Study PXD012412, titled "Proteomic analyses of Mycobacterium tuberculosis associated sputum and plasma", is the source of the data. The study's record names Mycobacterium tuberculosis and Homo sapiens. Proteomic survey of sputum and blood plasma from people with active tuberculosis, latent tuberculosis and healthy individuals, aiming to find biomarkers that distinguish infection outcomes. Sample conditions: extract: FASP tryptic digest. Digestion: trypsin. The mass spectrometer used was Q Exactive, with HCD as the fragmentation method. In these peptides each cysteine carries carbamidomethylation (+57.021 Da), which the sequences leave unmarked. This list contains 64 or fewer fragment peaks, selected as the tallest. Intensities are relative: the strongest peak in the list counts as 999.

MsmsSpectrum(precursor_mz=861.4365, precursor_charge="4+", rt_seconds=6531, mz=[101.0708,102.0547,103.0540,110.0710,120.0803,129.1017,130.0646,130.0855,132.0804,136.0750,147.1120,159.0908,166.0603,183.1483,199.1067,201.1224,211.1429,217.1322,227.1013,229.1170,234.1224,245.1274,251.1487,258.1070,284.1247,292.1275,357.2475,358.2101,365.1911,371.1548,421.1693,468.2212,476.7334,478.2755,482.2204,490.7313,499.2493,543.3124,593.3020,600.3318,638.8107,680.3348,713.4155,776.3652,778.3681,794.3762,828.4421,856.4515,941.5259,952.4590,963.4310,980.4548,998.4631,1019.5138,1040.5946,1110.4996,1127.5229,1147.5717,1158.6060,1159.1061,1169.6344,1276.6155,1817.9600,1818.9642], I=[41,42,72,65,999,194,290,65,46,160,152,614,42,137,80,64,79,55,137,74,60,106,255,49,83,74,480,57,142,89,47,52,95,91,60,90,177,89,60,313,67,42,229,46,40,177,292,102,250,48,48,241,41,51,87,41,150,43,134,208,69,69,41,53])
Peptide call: LHNLN(+0.98)SNWFPEGSKPFIYQEVIDLGGEPIK, almost certain
Modified residues: deamidation on N5 | Theoretical neutral mass: 3441.7245 Da | Share of listed intensity explained: 88% | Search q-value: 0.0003 | Source protein: Alpha-amylase 1A (AMY1A, P0DUB6) | Protein's organism: Homo sapiens | Precursor neutral mass: 3441.717 Da | Order taken from the database: L1-H2, P10-K14, P15-Q19, G26-E27, P28-I29
Peaks accounted for: 101.0708 (immonium Q) | 102.0547 (immonium E) | 110.0710 (immonium H) | 120.0803 (immonium F) | 129.1017 (y1-H2O) | 130.0855 (y1-NH3) | 136.0750 (immonium Y) | 147.1120 (y1) | 159.0908 (immonium W) | 183.1483 (internal PI-CO) | 199.1067 (internal PE-CO) | 201.1224 (internal LN(+0.98)-CO) | 211.1429 (internal PI) | 217.1322 (internal FP-CO) | 227.1013 (internal PE) | 229.1170 (internal LN(+0.98)) | 245.1274 (internal FP) | 251.1487 (b2) | 258.1070 (internal QE) | 284.1247 (internal PEG) | 292.1275 (internal YQ) | 357.2475 (y3) | 358.2101 (internal PFI) | 365.1911 (b3) | 371.1548 (internal PEGS) | 421.1693 (internal YQE) | 478.2755 (b4) | 482.2204 (b8-NH3 2+) | 490.7313 (b8 2+) | 499.2493 (internal PEGSK) | 543.3124 (y5) | 593.3020 (b5) | 600.3318 (y6) | 680.3348 (b6) | 713.4155 (y7) | 776.3652 (b7-H2O) | 778.3681 (internal PFIYQE) | 794.3762 (b7) | 828.4421 (y8) | 941.5259 (y9) | 952.4590 (a8) | 963.4310 (b8-NH3) | 980.4548 (b8) | 1040.5946 (y10) | 1110.4996 (b9-NH3) | 1127.5229 (b9) | 1158.6060 (y21 2+) | 1159.1061 (y21 2+ 13C) | 1169.6344 (y11) | 1817.9600 (y16) | 1818.9642 (y16 13C)